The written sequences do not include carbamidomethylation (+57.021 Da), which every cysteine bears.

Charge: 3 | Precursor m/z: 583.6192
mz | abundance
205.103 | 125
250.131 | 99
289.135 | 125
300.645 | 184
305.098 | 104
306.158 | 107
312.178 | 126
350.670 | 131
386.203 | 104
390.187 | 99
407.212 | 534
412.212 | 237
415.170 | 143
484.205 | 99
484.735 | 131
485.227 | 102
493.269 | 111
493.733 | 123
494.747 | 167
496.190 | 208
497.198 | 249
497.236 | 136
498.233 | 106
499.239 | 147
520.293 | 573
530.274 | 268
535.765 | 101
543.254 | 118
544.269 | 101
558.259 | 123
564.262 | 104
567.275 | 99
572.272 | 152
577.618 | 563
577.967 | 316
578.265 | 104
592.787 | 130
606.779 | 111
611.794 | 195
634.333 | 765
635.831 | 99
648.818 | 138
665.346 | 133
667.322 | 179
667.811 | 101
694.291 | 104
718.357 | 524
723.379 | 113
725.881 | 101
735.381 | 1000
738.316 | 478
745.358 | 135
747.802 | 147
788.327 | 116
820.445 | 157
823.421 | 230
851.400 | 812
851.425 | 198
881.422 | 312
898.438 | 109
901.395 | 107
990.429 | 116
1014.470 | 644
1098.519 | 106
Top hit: LEHWGDLYTNITMR
Posterior probability: 99%
Close rivals: nothing close
Mods: none | Formula: C78H117N21O23S | Calculated monoisotopic mass: 1747.8352 Da | Precursor error: +0.3 ppm | Bond coverage: 7 of 13 | Order not fixed by the main ion series: L1-D6, M13-R14
Identified fragments:
y2 306.158
y3 407.212
y4 520.293
y5 634.333
y6 735.381
y7 898.438
b6 738.316
b7 851.400
b8 1014.470
b9++ 558.259
y2-NH3 289.135
y3-NH3 390.187
y6-NH3 718.357
y7-NH3 881.422
y12-NH3++ 745.358
b10-NH3++ 606.779
prec-H2O+++ 577.618
internal HWGD 496.190

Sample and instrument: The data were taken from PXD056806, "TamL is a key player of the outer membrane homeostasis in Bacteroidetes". The sample was obtained from Flavobacterium johnsoniae. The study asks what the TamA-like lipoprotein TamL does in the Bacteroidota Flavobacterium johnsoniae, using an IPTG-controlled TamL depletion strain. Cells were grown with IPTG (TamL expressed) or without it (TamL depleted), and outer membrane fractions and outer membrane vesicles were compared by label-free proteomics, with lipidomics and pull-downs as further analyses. Recorded for this sample: medium: CYE medium. Protease: trypsin. Recorded on timsTOF Pro.